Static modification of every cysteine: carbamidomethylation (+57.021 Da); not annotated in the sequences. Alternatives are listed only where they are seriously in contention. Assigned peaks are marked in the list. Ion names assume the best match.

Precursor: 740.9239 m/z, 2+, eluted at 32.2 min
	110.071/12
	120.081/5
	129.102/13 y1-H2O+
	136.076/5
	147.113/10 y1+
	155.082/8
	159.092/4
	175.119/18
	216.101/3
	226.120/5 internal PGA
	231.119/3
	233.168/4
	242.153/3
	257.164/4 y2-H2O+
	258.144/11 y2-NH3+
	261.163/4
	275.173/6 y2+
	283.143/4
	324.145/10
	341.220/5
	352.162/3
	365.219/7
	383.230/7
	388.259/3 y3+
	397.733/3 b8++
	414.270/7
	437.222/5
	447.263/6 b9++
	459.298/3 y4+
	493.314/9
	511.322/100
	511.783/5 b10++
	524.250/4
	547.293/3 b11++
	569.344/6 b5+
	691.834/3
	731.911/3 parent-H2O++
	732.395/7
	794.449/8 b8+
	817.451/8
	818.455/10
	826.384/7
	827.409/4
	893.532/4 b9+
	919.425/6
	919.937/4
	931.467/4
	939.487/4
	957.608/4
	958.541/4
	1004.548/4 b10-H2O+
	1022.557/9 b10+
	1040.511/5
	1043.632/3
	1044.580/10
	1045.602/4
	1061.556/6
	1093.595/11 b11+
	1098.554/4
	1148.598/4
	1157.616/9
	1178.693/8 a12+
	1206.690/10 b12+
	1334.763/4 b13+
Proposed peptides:
1. RVAELPGAVEALQK - secure, 99%
Modifications: none
Elemental formula: C65H113N19O20
Precursor error: -5.2 ppm
Bonds covered: 7 of 13
Protein's organism: Bos taurus
Precursor neutral mass: 1479.833 Da
Residues the ladder does not order: R1-L5, P6-A8

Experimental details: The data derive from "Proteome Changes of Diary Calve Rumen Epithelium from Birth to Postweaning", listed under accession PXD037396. Origin (species): Bos taurus. Conditions of this sample: strain: Holstein; material: rumen epithelium. The proteins were cleaved with trypsin. Acquisition: HCD on Q Exactive HF.